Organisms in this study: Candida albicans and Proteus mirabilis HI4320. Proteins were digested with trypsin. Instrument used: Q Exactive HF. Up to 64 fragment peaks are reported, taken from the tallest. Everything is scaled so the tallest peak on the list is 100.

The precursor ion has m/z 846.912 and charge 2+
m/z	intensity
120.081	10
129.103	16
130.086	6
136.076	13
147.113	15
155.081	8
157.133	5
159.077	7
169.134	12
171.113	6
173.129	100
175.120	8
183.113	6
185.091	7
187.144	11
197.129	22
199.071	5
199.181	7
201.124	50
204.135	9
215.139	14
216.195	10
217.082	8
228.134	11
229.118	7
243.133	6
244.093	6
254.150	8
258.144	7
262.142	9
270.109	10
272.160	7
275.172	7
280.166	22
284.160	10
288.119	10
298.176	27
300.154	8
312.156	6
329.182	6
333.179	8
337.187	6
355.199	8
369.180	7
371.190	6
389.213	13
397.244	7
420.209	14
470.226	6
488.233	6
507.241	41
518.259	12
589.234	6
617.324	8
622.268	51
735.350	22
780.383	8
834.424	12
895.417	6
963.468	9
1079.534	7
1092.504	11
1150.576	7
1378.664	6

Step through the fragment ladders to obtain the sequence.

The neutral mass calculated from the precursor m/z 846.912 and charge 2+ is 1691.809 Da.

y fragments, read from the C-terminus, starting with one water and one proton (19.018):
y1 147.113: +128.095 = K
y2 262.142: +115.029 = D
y3 333.179: +71.037 = A
y4 420.209: +87.030 = S
y5 507.241: +87.032 = S
y6 622.268: +115.027 = a mass that would fit D
y7 735.350: +113.082 = L/I
y8 834.424: +99.074 = V
y9 963.468: +129.044 = E
y10 1092.504: +129.036 = E
From: last y ion; to: whole peptide (MH+); difference: 600.31 = an unassigned stretch

b-ion ladder, read starting at the N-terminus, from a single proton (1.007):
b2 201.124: +200.117 = tentatively L/I + S, or T + V, order unknown
b3 272.160: +71.036 = A
b5 488.233: +216.073 = tentatively D + T, or E + S, order unknown

Across the two ladders, b 488.233 to the complement of y 1092.504: 113.09 = L/I

Partial sequence: [200.117]A[216.073]LEEVL[115.027]SSADK. Read L as L or I.

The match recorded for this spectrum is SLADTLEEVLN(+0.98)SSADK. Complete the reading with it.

Gap 200.117 -> SL (200.116)
Gap 216.073 -> DT (216.075)
Gap 115.027 -> N(+0.98) (115.027)
Calculated mass 1691.810 Da; observed 1691.809 Da.

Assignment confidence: 99%
Matched peaks: 173.129 a2, 622.268 y6, 201.124 b2, 507.241 y5, 735.350 y7, 197.129 internal-TL-H2O, 129.103 y1-H2O, 147.113 y1, 420.209 y4, 215.139 internal-TL, 834.424 y8, 1092.504 y10, 187.144 internal-TL-CO, 288.119 internal-ADT, 270.109 internal-ADT-H2O, 262.142 y2, 963.468 y9, 254.150 b3-H2O, 333.179 y3, 300.154 internal-LAD, 217.082 internal-DT, 272.160 b3, 229.118 internal-EV, 369.180 b4-H2O, 159.077 internal-SA, 130.086 y1-NH3, 183.113 b2-H2O, 488.233 b5, 243.133 internal-LE, 470.226 b5-H2O, 199.071 internal-DT-H2O